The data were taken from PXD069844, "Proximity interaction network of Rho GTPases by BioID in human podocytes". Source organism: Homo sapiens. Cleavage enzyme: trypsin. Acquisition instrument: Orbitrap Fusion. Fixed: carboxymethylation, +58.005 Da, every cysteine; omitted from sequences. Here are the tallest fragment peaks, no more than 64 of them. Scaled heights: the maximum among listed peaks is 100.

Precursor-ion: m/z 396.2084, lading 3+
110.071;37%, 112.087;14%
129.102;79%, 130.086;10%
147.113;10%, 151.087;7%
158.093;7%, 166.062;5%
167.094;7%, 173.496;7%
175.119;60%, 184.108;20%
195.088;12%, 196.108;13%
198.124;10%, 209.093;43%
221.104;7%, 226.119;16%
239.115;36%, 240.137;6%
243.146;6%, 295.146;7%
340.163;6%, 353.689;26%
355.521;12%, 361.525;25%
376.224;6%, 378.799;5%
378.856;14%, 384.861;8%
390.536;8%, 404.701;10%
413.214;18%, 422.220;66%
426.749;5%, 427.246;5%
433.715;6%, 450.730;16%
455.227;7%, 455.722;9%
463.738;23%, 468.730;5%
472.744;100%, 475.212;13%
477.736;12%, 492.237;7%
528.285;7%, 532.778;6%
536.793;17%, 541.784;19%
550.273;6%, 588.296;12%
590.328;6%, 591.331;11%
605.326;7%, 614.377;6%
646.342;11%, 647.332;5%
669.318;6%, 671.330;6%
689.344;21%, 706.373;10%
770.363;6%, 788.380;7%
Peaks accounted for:
- y1 +R, 175.119
- y3 +CR, 492.237
- y4 +L, 605.326
- y5 +T, 706.373
- y5^2, 353.689
- y6^2 +H, 422.220
- y7^2 +T, 472.744
- y8^2 +K, 536.793
- b2 +NK, 243.146
- y1-NH3, 158.093
- y3-NH3, 475.212
- y4-NH3, 588.296
- y5-NH3, 689.344
- y6-H2O^2, 413.214
- y7-H2O^2, 463.738
- y8-NH3^2, 528.285
- b2-NH3, 226.119
- p-NH3^3, 390.536
- internal-TH-H2O, 221.104
- internal-TH, 239.115
- internal-THT, 340.163
- imm(H), 110.071
- imm(R-NH3), 112.087
Suggested sequence: NKTHTLCRR
Estimated probability: 99%
Modified residues: only the fixed ones | Theoretical neutral mass: 1185.6037 Da | Precursor mass error: -0.3 ppm | Cleavages seen: 7 of 8 | Source protein: Large ribosomal subunit protein eL37 (RPL37, P61927) | Protein's organism: Homo sapiens | Measured neutral mass: 1185.603 Da